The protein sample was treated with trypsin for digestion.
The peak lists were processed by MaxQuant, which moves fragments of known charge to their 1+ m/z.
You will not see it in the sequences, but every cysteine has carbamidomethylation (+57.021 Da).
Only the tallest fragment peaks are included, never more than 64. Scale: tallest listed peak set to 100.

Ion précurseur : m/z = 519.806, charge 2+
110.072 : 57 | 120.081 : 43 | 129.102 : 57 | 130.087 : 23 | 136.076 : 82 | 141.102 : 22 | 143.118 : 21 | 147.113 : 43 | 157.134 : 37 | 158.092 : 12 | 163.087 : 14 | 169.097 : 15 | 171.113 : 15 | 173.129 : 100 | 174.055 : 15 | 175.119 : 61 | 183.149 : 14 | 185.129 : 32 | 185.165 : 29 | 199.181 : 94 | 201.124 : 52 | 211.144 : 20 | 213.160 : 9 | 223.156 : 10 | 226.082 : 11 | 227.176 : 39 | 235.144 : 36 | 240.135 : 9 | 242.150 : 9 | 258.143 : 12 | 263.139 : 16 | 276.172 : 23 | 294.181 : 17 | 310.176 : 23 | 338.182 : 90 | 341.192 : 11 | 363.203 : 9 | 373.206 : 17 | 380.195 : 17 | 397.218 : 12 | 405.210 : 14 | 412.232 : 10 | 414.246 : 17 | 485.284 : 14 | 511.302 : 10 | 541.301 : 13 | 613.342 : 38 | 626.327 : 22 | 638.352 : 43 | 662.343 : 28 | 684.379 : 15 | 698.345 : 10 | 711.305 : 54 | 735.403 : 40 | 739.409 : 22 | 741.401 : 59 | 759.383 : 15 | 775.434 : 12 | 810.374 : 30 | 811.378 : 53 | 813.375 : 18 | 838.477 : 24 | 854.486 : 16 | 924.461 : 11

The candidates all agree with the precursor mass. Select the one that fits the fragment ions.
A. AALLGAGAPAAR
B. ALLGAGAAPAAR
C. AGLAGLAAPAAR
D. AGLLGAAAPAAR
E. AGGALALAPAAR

B; ALLGAGAAPAAR.

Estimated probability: 99%
Marked peaks: 157.134 a2, 158.092 y1-NH3, 175.119 y1, 185.129 b2, 397.218 y4-NH3, 414.246 y4, 485.284 y5, 613.342 y7, 684.379 y8, 741.401 y9, 854.486 y10